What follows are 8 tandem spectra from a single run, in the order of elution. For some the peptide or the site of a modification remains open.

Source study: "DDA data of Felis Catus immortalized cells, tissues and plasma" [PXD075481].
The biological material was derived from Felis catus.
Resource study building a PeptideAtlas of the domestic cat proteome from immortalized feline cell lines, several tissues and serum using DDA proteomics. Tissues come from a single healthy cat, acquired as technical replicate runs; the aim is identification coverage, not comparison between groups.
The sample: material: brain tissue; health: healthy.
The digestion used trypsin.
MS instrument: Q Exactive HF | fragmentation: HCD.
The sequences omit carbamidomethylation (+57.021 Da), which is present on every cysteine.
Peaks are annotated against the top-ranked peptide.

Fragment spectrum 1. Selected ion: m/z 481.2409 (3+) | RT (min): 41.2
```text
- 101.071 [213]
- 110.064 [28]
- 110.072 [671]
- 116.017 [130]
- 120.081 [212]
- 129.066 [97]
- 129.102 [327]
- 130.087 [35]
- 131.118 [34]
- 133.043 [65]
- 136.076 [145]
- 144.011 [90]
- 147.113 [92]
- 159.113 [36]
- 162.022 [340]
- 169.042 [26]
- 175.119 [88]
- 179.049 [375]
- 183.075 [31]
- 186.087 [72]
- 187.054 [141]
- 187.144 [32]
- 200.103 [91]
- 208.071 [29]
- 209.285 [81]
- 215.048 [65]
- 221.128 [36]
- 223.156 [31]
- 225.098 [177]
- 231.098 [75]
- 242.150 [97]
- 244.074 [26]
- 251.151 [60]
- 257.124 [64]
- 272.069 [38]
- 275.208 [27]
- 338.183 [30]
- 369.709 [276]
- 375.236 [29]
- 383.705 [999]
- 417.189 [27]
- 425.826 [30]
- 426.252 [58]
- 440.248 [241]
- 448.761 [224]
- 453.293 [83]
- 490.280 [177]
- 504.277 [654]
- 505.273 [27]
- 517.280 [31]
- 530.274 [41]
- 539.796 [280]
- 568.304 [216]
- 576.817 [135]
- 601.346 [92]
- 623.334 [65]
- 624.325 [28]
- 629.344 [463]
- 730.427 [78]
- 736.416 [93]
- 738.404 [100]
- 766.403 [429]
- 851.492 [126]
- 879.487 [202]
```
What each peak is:
179.049 → y1 +C
417.189 → b3 +MRE
530.274 → b4 +I
629.344 → b5 +V
766.403 → b6 +H
383.705 → b6++
879.487 → b7 +L
440.248 → b7++
504.277 → b8++ +Q
539.796 → b9++ +A
568.304 → b10++ +G
623.334 → b11-H2O++
601.346 → a5
738.404 → a6
851.492 → a7
129.066 → int(AG)
186.087 → int(GQ)
200.103 → int(QA)
223.156 → int(HL-CO)
242.150 → int(LQ)
251.151 → int(HL)
257.124 → int(QAG)
101.071 → imm. Q
110.072 → imm. H
133.043 → imm. C(cam)
Interpretation: MREIVHLQAGQC - weak / MREIVHIQAGQC - weak
The I/L forms fit the peaks equally well.
Observed mass: 1440.701 Da

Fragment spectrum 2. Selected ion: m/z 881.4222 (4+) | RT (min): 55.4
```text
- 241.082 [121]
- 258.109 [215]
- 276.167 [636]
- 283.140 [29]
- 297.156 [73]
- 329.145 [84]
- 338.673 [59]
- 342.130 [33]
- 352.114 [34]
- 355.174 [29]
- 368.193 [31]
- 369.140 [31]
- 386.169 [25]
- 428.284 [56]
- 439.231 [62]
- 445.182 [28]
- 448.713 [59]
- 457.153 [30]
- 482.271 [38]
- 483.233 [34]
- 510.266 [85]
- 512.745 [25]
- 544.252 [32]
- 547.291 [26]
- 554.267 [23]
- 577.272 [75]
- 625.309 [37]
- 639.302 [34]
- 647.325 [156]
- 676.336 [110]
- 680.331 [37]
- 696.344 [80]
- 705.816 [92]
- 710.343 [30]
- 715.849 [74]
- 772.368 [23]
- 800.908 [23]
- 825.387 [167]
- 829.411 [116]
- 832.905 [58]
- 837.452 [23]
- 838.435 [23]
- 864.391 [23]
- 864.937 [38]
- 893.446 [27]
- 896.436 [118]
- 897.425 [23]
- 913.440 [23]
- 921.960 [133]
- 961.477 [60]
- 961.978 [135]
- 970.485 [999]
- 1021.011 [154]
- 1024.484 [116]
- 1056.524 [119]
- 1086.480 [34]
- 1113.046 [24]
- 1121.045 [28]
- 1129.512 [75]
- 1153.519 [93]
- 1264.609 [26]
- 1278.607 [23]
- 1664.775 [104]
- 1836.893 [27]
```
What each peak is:
276.167 → y2 +TR
547.291 → y4 +RD
676.336 → y5 +E
338.673 → y5++
680.331 → y13++
715.849 → y14++ +A
800.908 → y16++ +GL
829.411 → y17++ +G
864.937 → y18++ +A
893.446 → y19++ +G
921.960 → y20++ +G
970.485 → y21++ +P
647.325 → y21+++
1021.011 → y22++ +T
1056.524 → y23++ +A
1121.045 → y24++ +E
355.174 → b3 +WPA
483.233 → b4 +Q
554.267 → b5 +A
625.309 → b6 +A
696.344 → b7 +A
825.387 → b8 +E
896.436 → b9 +A
1024.484 → b10 +Q
1153.519 → b11 +E
1086.480 → y10-NH3
913.440 → y20-NH3++
961.477 → y21-H2O++
961.978 → y21-NH3++
258.109 → int(QE)
283.140 → int(PGGA)
297.156 → int(PAQ)
329.145 → int(EAQ)
368.193 → int(PAQA)
386.169 → int(QEQ)
439.231 → int(PAQAA)
510.266 → int(PAQAAA)
Interpretation: WPAQAAAEAQEQEATPGGAGGLAAGKPSGADERDTR with an M+1 precursor - strong / PWAQAAAEAQEQEATPGGAGGLAAGKPSGADERDTR with an M+1 precursor - very weak
The order of two neighbouring residues is in doubt.
PTMs: none
Intensity explained: 79%
Observed mass: 3521.660 Da (M+1 peak)

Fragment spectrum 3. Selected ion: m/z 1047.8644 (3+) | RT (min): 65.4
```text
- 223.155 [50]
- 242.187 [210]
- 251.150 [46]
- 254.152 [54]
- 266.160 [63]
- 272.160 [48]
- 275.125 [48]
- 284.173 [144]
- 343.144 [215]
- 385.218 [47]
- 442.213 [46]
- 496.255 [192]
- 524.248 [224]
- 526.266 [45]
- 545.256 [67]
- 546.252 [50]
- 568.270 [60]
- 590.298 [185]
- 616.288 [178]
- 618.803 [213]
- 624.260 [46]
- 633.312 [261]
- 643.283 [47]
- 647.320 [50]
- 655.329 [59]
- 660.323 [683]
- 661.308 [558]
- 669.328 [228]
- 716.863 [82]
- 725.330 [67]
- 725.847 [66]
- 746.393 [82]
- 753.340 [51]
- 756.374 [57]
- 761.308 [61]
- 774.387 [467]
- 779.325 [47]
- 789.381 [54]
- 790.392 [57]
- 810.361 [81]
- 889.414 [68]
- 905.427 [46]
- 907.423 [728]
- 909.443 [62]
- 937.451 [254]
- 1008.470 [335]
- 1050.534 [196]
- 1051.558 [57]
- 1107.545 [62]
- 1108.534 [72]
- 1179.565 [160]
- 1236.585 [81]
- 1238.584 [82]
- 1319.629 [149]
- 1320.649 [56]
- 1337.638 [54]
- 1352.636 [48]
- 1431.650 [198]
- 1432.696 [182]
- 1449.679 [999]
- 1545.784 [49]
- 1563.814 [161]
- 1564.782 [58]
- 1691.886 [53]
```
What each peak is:
284.173 → y2 +HK
385.218 → y3 +T
545.256 → y4 +C
616.288 → y5 +A
753.340 → y6 +H
810.361 → y7 +G
907.423 → y8 +P
1008.470 → y9 +T
1107.545 → y10 +V
1238.584 → y11 +M
1352.636 → y12 +N
1449.679 → y13 +P
725.330 → y13++
789.381 → y14++ +K
272.160 → b3 +ALS
524.248 → b5 +DH
661.308 → b6 +H
774.387 → b7 +I
937.451 → b8 +Y
1050.534 → b9 +L
1179.565 → b10 +E
590.298 → b10++
1236.585 → b11 +G
618.803 → b11++
1337.638 → b12 +T
669.328 → b12++
1563.814 → b14 +LL
1691.886 → b15 +K
266.160 → y2-H2O
889.414 → y8-H2O
1431.650 → y13-H2O
254.152 → b3-H2O
643.283 → b6-H2O
756.374 → b7-H2O
1319.629 → b12-H2O
660.323 → b12-H2O++
1432.696 → b13-H2O
716.863 → b13-H2O++
1545.784 → b14-H2O
633.312 → a6
746.393 → a7
223.155 → int(HI-CO)
242.187 → int(LK)
251.150 → int(HI)
275.125 → int(HH)
343.144 → int(PNM)
442.213 → int(PNMV)
Interpretation: ALSDHHIYLEGTLLKPNMVTPGHACTHK with an M+1 precursor - very strong
PTMs: only the fixed ones
Intensity explained: 89%
Observed mass: 3140.571 Da (M+1 peak)

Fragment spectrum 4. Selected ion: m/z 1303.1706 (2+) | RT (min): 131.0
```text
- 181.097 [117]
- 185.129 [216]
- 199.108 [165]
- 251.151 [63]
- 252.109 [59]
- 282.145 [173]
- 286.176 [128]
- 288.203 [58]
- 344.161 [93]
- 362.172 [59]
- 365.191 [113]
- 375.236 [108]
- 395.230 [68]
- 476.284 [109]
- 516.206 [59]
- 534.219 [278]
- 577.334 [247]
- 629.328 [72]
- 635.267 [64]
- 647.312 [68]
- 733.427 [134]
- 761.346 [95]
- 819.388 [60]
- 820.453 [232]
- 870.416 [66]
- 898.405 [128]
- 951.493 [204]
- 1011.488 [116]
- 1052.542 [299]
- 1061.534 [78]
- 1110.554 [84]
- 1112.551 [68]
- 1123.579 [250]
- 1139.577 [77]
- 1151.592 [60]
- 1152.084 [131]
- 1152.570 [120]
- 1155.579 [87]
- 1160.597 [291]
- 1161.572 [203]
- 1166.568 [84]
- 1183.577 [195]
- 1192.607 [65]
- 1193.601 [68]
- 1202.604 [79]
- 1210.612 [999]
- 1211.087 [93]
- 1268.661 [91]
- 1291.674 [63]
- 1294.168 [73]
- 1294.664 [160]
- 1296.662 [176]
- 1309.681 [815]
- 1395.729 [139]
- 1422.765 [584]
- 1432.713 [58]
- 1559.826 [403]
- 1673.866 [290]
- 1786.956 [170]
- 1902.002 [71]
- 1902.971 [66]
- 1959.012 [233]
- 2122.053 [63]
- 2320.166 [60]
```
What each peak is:
288.203 → y2 +LR
375.236 → y3 +S
476.284 → y4 +T
577.334 → y5 +T
733.427 → y7 +GV
820.453 → y8 +S
951.493 → y9 +M
1052.542 → y10 +T
1210.612 → y23++
185.129 → b2 +LA
1294.168 → parent-NH3++
1294.664 → parent-NH3++ isotope
Interpretation: LAAPSYGDLN[Deamidated]HLVSLTMSGVTTSLR with an M+1 precursor - strong
PTMs: deamidation on N10
Intensity explained: 28%
Observed mass: 2604.327 Da (M+1 peak)

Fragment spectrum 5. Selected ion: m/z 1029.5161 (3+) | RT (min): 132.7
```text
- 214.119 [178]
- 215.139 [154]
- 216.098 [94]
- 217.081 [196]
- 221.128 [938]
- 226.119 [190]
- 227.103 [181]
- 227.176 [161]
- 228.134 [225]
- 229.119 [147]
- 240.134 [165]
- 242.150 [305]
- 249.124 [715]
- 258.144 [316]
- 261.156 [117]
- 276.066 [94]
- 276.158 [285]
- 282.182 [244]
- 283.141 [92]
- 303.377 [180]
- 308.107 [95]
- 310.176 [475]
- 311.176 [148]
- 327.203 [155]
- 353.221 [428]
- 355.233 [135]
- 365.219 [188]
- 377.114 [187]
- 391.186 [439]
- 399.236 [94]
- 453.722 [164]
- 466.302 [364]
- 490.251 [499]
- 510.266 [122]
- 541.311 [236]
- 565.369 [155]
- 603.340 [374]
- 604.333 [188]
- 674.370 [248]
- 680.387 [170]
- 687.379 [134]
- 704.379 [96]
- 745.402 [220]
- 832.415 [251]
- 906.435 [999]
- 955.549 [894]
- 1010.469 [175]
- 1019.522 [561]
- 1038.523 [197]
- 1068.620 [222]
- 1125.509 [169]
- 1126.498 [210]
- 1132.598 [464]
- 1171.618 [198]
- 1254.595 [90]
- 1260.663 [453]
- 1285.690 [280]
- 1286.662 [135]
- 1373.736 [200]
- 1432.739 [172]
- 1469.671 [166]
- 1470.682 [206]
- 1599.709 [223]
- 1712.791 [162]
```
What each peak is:
310.176 → y2 +YK
1010.469 → y8
1125.509 → y9 +D
1469.671 → y12 +SEK
399.236 → b3 +RLE
541.311 → b5 +AA
704.379 → b6 +Y
906.435 → b8 +SD
453.722 → b8++
1019.522 → b9 +L
510.266 → b9++
1132.598 → b10 +L
1260.663 → b11 +Q
1373.736 → b12 +L
687.379 → b12++
355.233 → int(LLQ)
1470.682 → y12 isotope
Interpretation: RLEAAYSDLLQLLESEKDLEEAEEYK with an M+2 precursor - strong
PTMs: none
Intensity explained: 29%
Observed mass: 3085.526 Da (M+2 peak)

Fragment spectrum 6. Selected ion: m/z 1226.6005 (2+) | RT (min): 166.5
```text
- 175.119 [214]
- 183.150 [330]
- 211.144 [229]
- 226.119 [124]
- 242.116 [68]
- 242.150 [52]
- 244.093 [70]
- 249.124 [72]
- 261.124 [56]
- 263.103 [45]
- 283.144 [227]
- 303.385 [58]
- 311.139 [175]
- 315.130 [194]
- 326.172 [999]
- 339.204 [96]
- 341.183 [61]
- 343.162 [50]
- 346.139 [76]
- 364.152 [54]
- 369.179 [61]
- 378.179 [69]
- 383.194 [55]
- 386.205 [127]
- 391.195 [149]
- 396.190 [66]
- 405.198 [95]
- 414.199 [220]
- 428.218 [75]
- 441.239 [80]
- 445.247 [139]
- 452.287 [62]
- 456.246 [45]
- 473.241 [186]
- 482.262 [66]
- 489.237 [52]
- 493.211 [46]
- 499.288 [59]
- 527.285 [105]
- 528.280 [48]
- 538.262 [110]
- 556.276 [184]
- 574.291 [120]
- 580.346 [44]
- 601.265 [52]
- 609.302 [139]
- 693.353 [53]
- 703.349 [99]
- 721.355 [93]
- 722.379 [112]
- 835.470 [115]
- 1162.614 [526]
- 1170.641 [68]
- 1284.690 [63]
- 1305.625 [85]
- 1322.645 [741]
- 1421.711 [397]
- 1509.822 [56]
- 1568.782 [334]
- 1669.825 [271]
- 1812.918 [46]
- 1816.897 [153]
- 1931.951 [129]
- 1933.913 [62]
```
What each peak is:
175.119 → y1 +R
391.195 → y3 +SE
538.262 → y4 +F
609.302 → y5 +A
722.379 → y6 +I
835.470 → y7 +I
1162.614 → y10 +PTE
1322.645 → y11 +C
1421.711 → y12 +V
1568.782 → y13 +F
1669.825 → y14 +T
1816.897 → y15 +F
311.139 → b2 +FY
1305.625 → y11-NH3
283.144 → a2
183.150 → int(PL-CO)
211.144 → int(PL)
249.124 → int(FT)
261.124 → int(YP)
263.103 → int(DF)
326.172 → int(PLD)
346.139 → int(DFT-H2O)
364.152 → int(DFT)
378.179 → int(FTF-H2O)
396.190 → int(FTF)
441.239 → int(PTEI)
473.241 → int(PLDF)
489.237 → int(YPLD)
574.291 → int(PLDFT)
721.355 → int(PLDFTF)
Interpretation: FYPLDFTFVCPTEIIAFSER - very strong
PTMs: only the fixed ones
Intensity explained: 69%
Observed mass: 2451.186 Da
Cleavage: one end was not made by the enzyme

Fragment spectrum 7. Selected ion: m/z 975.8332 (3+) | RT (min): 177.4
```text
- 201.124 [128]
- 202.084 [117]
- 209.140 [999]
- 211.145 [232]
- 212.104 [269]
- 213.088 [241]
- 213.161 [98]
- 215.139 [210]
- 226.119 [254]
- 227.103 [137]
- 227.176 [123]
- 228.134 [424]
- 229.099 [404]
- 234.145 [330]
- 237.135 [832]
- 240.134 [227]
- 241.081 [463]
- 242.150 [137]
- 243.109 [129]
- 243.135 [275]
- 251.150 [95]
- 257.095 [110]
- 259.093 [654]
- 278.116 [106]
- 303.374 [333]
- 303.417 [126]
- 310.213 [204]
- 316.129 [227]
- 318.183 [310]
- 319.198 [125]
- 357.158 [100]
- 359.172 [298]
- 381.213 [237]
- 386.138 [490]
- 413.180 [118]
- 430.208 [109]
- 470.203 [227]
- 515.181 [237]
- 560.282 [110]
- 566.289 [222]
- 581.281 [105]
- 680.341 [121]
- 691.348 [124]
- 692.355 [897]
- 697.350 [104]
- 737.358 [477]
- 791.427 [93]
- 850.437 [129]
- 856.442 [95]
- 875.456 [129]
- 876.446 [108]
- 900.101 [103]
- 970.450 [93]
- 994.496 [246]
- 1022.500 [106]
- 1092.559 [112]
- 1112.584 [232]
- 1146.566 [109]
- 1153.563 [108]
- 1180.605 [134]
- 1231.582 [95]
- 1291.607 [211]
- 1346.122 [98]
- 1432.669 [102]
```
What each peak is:
234.145 → y2 +SK
381.213 → y3 +F
566.289 → y5 +GQ
680.341 → y6 +N
737.358 → y7 +G
850.437 → y8 +I
1092.559 → y10 +EL
228.134 → b2 +IN
1291.607 → b12
Interpretation: INFDDSKDGLSVWELIELIGNGQFSK with an M+1 precursor - strong
PTMs: none
Intensity explained: 16%
Observed mass: 2924.478 Da (M+1 peak)

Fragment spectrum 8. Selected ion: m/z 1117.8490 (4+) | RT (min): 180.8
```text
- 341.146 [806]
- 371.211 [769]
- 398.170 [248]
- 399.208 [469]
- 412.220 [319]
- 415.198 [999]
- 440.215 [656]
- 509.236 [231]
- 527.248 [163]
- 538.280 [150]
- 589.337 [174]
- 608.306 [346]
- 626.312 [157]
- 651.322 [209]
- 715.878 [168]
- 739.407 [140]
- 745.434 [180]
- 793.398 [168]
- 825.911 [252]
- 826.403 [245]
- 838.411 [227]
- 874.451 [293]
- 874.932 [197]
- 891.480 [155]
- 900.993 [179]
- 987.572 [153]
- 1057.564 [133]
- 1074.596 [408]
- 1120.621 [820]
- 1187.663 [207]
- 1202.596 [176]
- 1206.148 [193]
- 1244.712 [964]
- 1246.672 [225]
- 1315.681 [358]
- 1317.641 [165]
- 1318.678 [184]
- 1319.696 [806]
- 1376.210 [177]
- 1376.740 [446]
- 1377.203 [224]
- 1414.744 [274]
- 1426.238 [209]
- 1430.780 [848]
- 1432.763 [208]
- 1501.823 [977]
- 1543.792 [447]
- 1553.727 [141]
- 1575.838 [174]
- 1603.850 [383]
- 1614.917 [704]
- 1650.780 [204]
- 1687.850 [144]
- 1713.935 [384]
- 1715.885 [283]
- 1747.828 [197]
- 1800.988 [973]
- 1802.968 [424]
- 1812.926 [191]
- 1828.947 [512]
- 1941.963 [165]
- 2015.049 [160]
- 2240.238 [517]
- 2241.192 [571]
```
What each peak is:
589.337 → y5
745.434 → y6 +R
987.572 → y8 +LE
1074.596 → y9 +S
1187.663 → y10 +L
1244.712 → y11 +G
1430.780 → y12 +W
1501.823 → y13 +A
1614.917 → y14 +I
1800.988 → y16 +SV
900.993 → y16++
2240.238 → y20
1120.621 → y20++
1319.696 → y24++
415.198 → b3 +WVE
1715.885 → b15
1828.947 → b16 +L
1377.203 → b25++
1057.564 → y9-NH3
1687.850 → b31-H2O++
341.146 → int(PEN)
371.211 → int(IAW)
399.208 → int(LPMG)
440.215 → int(PENV)
527.248 → int(PENVS)
626.312 → int(PENVSV)
Interpretation: WVEVGNSGIFRPEMLLPMGLPENVSVIAWGLSLERPTMIK with an M+2 precursor - moderate / WVEVGNSGIFRPEMLLPMGLPEN[Deamidated]VSVIAWGLSLERPTMIK with an M+1 precursor - very weak
A deamidated peptide is hard to tell from a heavier isotope of the unmodified one.
Observed mass: 4467.367 Da (M+2 peak)